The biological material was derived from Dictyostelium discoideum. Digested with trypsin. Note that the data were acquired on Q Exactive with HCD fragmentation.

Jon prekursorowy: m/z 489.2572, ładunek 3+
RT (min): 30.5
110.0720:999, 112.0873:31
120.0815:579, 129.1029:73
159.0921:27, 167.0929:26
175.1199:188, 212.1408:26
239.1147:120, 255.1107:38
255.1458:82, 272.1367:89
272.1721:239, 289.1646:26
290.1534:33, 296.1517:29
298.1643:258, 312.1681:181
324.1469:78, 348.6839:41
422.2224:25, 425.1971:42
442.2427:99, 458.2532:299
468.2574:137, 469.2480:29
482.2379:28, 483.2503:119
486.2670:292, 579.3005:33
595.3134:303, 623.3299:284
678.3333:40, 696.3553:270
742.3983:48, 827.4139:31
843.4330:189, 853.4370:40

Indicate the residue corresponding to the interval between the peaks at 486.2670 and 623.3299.
The spacing comes out at 137.0629. That corresponds to histidine (H), residue mass 137.0589.

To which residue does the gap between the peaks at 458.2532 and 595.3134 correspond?
gap=137.0602; residue=histidine (H); residue mass=137.0589

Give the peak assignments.
175.1199 → y1 +R
272.1721 → y2 +P
458.2532 → y3 +W
595.3134 → y4 +H
696.3553 → y5 +T
348.6839 → y5^2
843.4330 → y6 +F
422.2224 → y6^2
272.1367 → b2 +RD
486.2670 → b4 +LT
623.3299 → b5 +H
312.1681 → b5^2
255.1458 → y2-NH3
482.2379 → y7-NH3^2
255.1107 → b2-NH3
468.2574 → b4-H2O
469.2480 → b4-NH3
853.4370 → b7-H2O
483.2503 → p-H2O^3
239.1147 → internal TH
296.1517 → internal HW-CO
324.1469 → internal HW
425.1971 → internal THW
110.0720 → immonium H
112.0873 → immonium R-NH3
120.0815 → immonium F
159.0921 → immonium W

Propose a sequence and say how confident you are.
RDLTHFTHWPR
Confidence in the match: almost certain

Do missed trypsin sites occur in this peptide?
Yes, 1; the enzyme did not cut after R1.

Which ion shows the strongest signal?
m/z 110.0720 = immonium H; the immonium ion of histidine.

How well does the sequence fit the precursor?
The error is +8.4 ppm, given a calculated m/z of 489.2531.